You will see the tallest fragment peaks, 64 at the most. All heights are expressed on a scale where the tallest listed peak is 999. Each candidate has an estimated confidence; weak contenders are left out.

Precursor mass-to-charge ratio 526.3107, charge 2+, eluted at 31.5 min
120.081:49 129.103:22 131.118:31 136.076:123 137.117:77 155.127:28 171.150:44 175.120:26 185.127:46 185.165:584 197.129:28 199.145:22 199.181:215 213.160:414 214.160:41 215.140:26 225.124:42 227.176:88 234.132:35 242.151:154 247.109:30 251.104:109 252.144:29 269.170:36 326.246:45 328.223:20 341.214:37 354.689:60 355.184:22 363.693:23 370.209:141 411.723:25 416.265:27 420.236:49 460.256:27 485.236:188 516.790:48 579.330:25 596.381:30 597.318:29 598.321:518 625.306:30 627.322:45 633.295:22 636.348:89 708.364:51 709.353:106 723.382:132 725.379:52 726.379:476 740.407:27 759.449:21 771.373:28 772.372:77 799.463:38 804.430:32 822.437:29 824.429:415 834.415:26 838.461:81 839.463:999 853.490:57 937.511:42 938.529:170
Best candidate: IVLQIDNAR(+10.01)
ID confidence: 99%
Not ruled out: nothing close
Calculated mass: 1050.6061 Da | Intensity explained: 62% | Measured neutral mass: 1050.607 Da | Residues the ladder does not order: N7-A8
Explained peaks: 185.13 y(1), 370.21 y(3), 485.24 y(4), 598.32 y(5), 726.38 y(6), 363.69 y(6)++, 839.46 y(7), 420.24 y(7)++, 938.53 y(8), 213.16 b(2), 326.25 b(3), 708.36 y(6)-H2O, 709.35 y(6)-NH3, 354.69 y(6)-H2O++, 355.18 y(6)-NH3++, 822.44 y(7)-NH3, 411.72 y(7)-NH3++, 185.17 a(2), 242.15 internal LQ

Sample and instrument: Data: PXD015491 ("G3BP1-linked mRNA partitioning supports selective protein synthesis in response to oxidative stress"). Sample organism: Homo sapiens. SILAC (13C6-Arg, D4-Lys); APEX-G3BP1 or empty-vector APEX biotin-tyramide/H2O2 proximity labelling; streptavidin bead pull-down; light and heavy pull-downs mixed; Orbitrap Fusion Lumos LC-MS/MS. Sample conditions: strain: PC-3; material: cells; extract: streptavidin pull-down of APEX-biotinylated proteins; silac mix: light empty-vector APEX control and heavy APEX-G3BP1. The digesting enzyme was trypsin. Setup: Orbitrap Fusion Lumos, HCD.